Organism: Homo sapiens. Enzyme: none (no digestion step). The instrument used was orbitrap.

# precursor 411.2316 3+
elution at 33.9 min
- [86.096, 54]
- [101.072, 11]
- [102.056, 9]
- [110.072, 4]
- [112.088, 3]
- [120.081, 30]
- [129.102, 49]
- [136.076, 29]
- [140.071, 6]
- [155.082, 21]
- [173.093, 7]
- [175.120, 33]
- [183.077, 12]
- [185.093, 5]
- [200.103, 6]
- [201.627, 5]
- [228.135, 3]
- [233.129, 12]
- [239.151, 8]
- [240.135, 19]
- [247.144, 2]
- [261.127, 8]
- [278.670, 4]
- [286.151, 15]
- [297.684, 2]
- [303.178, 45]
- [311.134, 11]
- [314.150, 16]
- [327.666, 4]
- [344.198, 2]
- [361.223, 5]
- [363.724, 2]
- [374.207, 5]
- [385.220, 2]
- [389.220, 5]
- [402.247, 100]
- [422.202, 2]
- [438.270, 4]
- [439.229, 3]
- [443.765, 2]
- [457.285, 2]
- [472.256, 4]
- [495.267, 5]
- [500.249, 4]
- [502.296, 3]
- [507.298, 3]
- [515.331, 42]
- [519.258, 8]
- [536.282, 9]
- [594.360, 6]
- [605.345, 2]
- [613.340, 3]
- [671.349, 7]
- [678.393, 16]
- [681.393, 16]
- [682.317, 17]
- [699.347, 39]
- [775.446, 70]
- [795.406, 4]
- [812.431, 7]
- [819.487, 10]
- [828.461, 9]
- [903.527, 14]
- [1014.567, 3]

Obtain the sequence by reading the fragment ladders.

The precursor ion (m/z 411.2316, charge 3+) has a neutral mass of 1230.673 Da.

Stepping through the y ions from the C-terminus, beginning from water plus a proton (19.018):
y1 175.120: +156.102 = R
y2 303.178: +128.058 = Q
y3 402.247: +99.069 = V
y4 515.331: +113.084 = L/I
y5 678.393: +163.062 = Y
y6 775.446: +97.053 = P
The gap from the last y ion to the whole peptide (MH+) is 456.23, which corresponds to residues not identified by this step

That gives {456.23}PYLVQR; these steps do not settle the rest. Each L may be isoleucine.

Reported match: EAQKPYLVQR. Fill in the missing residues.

EAQK weighs 456.233, for the gap of 456.23.
The peptide's calculated mass is 1230.672 Da.

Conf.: 99%
Interpreted peaks:
86.096,L/I immonium
101.072,Q immonium
102.056,a1+
112.088,R-NH3 immonium
136.076,Y immonium
173.093,a2+
175.120,y1+
183.077,b2-H2O+
200.103,internal AQ
201.627,y3++
228.135,internal VQ
286.151,y2-NH3+
303.178,y2+
311.134,b3-H2O+
374.207,internal PYL
385.220,y3-NH3+
389.220,internal KPY
402.247,y3+
439.229,b4-H2O+
443.765,y7-NH3++
515.331,y4+
536.282,b5-H2O+
678.393,y5+
699.347,b6-H2O+
775.446,y6+
812.431,b7-H2O+
1014.567,y8-NH3+